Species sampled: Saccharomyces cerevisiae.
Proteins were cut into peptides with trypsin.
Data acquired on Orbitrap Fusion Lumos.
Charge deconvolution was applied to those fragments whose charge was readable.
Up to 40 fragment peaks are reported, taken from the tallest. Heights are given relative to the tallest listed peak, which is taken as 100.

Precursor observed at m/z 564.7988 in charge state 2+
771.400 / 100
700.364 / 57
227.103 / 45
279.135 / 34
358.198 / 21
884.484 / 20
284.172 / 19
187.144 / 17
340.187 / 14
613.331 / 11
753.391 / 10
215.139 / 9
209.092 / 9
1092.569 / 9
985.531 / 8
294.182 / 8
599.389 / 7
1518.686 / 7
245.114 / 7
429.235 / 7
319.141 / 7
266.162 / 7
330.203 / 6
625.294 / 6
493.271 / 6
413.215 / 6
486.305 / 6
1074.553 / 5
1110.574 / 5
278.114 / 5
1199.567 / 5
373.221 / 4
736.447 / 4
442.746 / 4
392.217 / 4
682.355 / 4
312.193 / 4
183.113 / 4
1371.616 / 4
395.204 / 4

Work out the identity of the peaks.
y2+ 284.172; y3+ 413.215; y5+ 613.331; y6+ 700.364; y7+ 771.400; y8+ 884.484; y8++ 442.746; y9+ 985.531; y9++ 493.271; b2+ 245.114; b3+ 358.198; b4+ 429.235; y2-H2O+ 266.162; y3-H2O+ 395.204; y6-H2O+ 682.355; y7-H2O+ 753.391; b2-H2O+ 227.103; b3-H2O+ 340.187; a3+ 330.203; int(TL-CO) 187.144; int(TL) 215.139

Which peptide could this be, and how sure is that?
[Acetyl]-TTLASSIEHK (very strong)